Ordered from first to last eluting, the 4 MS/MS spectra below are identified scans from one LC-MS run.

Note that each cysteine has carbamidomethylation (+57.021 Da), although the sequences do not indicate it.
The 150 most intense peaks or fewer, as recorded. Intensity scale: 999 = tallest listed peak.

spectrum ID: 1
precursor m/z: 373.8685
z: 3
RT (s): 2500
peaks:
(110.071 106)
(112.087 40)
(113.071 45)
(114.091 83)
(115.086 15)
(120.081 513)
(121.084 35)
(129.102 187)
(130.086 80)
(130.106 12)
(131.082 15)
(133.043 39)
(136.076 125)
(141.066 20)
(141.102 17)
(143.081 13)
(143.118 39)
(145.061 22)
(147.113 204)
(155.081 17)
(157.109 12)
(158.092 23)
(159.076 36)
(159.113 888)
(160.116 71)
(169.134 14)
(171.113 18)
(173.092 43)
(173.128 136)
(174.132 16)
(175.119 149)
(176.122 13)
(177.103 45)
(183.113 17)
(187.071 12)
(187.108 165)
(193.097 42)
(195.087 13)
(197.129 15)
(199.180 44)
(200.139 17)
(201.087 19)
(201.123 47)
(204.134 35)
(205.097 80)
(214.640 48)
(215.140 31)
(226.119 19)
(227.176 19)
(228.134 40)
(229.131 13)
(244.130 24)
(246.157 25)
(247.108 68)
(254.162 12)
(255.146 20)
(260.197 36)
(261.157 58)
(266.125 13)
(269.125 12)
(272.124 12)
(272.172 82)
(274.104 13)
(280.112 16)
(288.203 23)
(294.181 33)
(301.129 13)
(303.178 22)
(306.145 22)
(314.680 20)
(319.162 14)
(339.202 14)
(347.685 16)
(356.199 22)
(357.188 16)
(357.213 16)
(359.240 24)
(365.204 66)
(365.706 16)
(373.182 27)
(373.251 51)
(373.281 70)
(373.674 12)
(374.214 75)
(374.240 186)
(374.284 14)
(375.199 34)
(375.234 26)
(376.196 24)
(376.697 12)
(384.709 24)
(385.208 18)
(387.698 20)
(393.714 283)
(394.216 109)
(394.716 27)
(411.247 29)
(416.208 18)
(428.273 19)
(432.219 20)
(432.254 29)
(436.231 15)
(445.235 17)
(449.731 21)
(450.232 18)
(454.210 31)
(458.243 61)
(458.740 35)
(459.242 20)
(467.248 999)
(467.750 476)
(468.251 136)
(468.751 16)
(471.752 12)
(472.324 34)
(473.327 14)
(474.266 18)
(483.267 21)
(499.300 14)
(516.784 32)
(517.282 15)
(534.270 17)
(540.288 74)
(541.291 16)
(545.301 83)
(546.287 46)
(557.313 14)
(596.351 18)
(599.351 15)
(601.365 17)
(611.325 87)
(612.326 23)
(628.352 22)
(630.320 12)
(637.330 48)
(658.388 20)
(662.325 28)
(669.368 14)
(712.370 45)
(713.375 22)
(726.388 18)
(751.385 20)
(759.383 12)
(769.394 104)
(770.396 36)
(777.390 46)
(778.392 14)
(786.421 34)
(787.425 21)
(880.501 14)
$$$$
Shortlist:
  SVFGTAERPR | 99%
Formula: C48H78N16O15
Observed mass: 1118.584 Da
Marked peaks: 112.09 [immonium R-NH3], 120.08 [immonium F], 121.08 [immonium F isotope], 131.08 [internal GT-CO], 141.07 [internal GT-H2O], 155.08 [internal TA-H2O], 157.11 [y1-H2O], 158.09 [y1-NH3], 159.08 [internal GT], 159.11 [a2], 160.12 [a2 isotope], 173.09 [internal TA], 175.12 [y1], 176.12 [y1 isotope], 177.10 [internal FG-CO], 187.11 [b2], 201.09 [internal AE], 205.10 [internal FG], 214.64 [y3(2+)], 254.16 [y2-H2O], 255.15 [y2-NH3], 272.17 [y2], 306.15 [internal FGT], 314.68 [y5(2+)], 356.20 [y6-H2O(2+)], 357.19 [internal AER], 365.20 [y6(2+)], 365.71 [y6(2+) isotope], 384.71 [y7-H2O(2+)], 385.21 [y7-H2O(2+) isotope], 393.71 [y7(2+)], 394.22 [y7(2+) isotope], 394.72 [y7(2+) 2nd isotope], 411.25 [y3-NH3], 428.27 [y3], 458.24 [y8-H2O(2+)], 458.74 [y8-H2O(2+) isotope], 459.24 [y8-H2O(2+) 2nd isotope], 467.25 [y8(2+)], 467.75 [y8(2+) isotope], 468.25 [y8(2+) 2nd isotope], 468.75 [y8(2+) 3rd isotope], 516.78 [y9(2+)], 517.28 [y9(2+) isotope], 540.29 [y4-NH3], 541.29 [y4-NH3 isotope], 557.31 [y4], 611.33 [y5-NH3], 612.33 [y5-NH3 isotope], 628.35 [y5], 712.37 [y6-NH3], 713.38 [y6-NH3 isotope], 769.39 [y7-NH3], 770.40 [y7-NH3 isotope], 786.42 [y7], 787.43 [y7 isotope]

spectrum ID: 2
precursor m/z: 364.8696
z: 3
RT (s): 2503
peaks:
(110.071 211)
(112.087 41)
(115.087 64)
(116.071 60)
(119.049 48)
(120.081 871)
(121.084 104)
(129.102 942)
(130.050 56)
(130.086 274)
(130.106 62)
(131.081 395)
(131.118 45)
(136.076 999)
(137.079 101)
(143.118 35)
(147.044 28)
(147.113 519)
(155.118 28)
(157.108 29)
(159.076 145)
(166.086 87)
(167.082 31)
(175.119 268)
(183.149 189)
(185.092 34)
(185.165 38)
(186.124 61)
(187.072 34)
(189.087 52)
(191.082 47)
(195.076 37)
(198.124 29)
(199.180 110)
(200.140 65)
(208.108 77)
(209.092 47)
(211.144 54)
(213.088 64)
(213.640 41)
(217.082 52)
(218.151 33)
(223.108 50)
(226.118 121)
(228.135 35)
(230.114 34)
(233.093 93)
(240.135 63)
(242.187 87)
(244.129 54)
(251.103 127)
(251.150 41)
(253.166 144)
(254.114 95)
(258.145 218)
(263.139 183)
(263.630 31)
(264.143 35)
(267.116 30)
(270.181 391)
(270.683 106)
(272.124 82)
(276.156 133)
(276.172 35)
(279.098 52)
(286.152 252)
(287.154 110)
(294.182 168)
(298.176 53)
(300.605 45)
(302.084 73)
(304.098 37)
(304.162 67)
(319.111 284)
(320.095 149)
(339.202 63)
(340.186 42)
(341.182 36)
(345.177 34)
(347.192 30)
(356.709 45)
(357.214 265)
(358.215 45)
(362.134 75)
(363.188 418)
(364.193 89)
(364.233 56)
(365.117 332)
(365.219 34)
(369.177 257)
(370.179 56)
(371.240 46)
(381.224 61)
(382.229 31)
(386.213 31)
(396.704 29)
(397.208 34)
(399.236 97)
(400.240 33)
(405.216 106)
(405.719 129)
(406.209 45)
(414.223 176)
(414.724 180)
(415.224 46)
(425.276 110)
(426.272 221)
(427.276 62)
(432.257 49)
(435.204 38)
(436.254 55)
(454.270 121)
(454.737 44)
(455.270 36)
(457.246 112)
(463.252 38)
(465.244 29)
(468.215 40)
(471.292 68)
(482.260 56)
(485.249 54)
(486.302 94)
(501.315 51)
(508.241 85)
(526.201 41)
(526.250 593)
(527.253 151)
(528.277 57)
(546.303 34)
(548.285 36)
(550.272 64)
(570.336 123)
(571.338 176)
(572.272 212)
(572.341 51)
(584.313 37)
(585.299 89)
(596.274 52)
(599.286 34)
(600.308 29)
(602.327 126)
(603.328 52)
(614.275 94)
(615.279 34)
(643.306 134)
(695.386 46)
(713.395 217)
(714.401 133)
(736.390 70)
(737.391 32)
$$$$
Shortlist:
  IKDPIYSEK | 99%
Formula: C50H81N11O16
Observed mass: 1091.587 Da
Marked peaks: 129.10 [y1-H2O], 130.09 [y1-NH3], 130.11 [y1-H2O isotope], 136.08 [immonium Y], 137.08 [immonium Y isotope], 147.11 [y1], 242.19 [b2], 258.15 [y2-H2O], 263.63 [y4(2+)], 276.16 [y2], 339.20 [b3-H2O], 340.19 [b3-NH3], 341.18 [internal KDP], 345.18 [y3-H2O], 356.71 [b6-H2O(2+)], 357.21 [b3], 358.22 [b3 isotope], 363.19 [y3], 364.19 [y3 isotope], 426.27 [a4], 427.28 [a4 isotope], 436.25 [b4-H2O], 454.27 [b4], 455.27 [b4 isotope], 508.24 [y4-H2O], 526.25 [y4], 527.25 [y4 isotope], 736.39 [y6], 737.39 [y6 isotope]

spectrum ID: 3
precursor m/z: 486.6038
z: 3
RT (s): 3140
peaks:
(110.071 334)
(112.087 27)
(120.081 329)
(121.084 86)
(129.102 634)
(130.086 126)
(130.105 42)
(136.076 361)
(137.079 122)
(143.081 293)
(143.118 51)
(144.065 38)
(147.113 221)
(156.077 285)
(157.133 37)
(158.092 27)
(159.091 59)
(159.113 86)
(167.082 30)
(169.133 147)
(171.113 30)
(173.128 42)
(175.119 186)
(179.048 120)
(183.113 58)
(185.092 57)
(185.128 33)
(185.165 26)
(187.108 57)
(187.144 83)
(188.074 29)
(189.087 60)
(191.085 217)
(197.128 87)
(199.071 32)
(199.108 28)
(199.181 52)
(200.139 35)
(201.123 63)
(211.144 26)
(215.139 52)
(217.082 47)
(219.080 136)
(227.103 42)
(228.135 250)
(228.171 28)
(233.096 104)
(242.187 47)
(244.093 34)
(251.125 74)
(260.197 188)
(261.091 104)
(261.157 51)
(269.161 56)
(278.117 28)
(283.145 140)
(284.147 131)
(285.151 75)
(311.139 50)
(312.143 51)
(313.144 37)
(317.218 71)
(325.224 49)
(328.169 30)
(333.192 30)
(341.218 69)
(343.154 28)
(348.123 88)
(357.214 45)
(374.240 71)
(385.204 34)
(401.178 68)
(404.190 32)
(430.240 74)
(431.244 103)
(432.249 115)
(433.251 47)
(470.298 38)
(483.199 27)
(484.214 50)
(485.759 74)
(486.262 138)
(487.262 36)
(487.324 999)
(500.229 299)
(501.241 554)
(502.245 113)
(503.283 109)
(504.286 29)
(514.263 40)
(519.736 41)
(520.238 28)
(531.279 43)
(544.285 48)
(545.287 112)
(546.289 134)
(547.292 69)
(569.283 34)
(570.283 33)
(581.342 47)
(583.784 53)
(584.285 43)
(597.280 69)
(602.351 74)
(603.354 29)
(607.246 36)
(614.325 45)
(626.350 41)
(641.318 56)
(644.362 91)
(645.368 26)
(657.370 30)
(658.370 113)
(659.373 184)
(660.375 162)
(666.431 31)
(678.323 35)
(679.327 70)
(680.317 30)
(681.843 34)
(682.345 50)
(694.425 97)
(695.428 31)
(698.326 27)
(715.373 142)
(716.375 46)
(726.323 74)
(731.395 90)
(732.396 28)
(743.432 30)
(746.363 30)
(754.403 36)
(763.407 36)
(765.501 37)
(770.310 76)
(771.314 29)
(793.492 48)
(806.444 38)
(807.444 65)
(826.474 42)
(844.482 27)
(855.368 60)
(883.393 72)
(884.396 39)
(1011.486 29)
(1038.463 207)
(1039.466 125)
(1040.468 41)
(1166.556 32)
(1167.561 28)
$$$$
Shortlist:
  SKVDTLVTIPNDR | 90%
Formula: C62H108N18O22
Observed mass: 1456.790 Da
Marked peaks: 112.09 [immonium R-NH3], 158.09 [y1-NH3], 175.12 [y1], 199.11 [b2-NH3], 251.13 [y4(2+)], 404.19 [y3], 484.21 [y4-NH3], 501.24 [y4], 502.25 [y4 isotope], 503.28 [a5], 504.29 [a5 isotope], 531.28 [b5], 614.33 [y5], 626.35 [b6-H2O], 644.36 [b6], 645.37 [b6 isotope], 715.37 [y6], 716.38 [y6 isotope], 743.43 [b7], 826.47 [b8-H2O], 844.48 [b8]

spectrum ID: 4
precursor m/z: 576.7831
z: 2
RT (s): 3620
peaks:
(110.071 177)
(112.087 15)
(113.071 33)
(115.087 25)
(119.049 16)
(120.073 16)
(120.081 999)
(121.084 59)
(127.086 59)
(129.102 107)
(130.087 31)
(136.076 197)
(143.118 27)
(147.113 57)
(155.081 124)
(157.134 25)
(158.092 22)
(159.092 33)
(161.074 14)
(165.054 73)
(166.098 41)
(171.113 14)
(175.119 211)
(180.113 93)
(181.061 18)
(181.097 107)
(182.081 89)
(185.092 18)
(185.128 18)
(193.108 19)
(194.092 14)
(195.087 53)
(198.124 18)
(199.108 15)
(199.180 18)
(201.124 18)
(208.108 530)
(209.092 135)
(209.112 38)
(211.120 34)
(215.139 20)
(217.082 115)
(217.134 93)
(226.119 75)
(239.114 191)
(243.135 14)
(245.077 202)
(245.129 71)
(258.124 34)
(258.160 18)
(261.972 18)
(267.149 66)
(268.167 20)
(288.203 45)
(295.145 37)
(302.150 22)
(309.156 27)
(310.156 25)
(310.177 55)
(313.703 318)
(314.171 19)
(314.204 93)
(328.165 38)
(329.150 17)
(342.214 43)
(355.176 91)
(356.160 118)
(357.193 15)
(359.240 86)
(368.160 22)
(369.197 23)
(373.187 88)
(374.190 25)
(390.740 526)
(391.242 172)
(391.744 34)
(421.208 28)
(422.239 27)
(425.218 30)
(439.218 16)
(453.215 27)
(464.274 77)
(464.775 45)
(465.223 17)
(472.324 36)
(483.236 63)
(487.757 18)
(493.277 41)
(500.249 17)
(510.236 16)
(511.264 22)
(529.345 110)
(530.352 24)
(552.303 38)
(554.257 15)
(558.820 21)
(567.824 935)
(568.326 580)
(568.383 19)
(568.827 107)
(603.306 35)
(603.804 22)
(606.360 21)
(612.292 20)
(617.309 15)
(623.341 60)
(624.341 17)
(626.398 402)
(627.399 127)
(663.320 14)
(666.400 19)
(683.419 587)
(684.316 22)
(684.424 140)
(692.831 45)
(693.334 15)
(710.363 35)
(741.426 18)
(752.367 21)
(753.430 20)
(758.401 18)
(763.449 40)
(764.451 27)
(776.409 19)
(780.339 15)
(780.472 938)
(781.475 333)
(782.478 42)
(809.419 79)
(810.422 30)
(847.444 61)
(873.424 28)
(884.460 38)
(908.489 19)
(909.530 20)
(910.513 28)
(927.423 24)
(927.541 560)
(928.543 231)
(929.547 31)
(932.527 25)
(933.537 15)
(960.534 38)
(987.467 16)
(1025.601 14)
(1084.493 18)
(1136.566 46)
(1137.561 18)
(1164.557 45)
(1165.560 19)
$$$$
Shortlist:
  DEVWAIEYK | 90%
Formula: C54H77N11O17
Observed mass: 1151.552 Da
Marked peaks: 129.10 [y1-H2O], 130.09 [y1-NH3], 136.08 [immonium Y], 147.11 [y1], 159.09 [immonium W], 217.08 [a2], 245.08 [b2], 310.18 [y2], 421.21 [y3-H2O], 439.22 [y3], 552.30 [y4], 623.34 [y5], 624.34 [y5 isotope], 809.42 [y6], 810.42 [y6 isotope], 908.49 [y7]
Probably co-isolated: QPFPGPGLAIR, charge 2, m/z 576.83; its peaks: 175.12 [y1], 226.12 [b2], 288.20 [y2], 359.24 [y3], 373.19 [b3], 472.32 [y4], 529.35 [y5], 626.40 [y6], 683.42 [y7], 780.47 [y8], 927.54 [y9]

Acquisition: The protein sample was treated with trypsin for digestion. Instrument and fragmentation method: Orbitrap Exploris 480, HCD.